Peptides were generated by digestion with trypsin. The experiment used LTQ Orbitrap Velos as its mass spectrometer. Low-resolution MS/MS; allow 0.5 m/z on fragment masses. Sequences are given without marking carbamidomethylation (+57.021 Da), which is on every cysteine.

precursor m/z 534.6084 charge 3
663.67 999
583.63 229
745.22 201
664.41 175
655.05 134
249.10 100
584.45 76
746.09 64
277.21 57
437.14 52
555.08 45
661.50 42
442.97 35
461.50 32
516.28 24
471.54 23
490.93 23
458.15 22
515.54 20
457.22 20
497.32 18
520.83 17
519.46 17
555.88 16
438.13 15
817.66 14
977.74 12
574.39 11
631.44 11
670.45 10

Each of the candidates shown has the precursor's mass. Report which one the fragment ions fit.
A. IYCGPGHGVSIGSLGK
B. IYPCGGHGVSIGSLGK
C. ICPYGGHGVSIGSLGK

Option A.

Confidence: near certain
Peak labels: y5 at 461.50, y7 at 661.50, y12++ at 555.08, y13++ at 583.63, y14++ at 663.67, y14+++ at 442.97, y15++ at 745.22, b2 at 277.21, b3 at 437.14, b9++ at 471.54, a2 at 249.10, b3 isotope at 438.13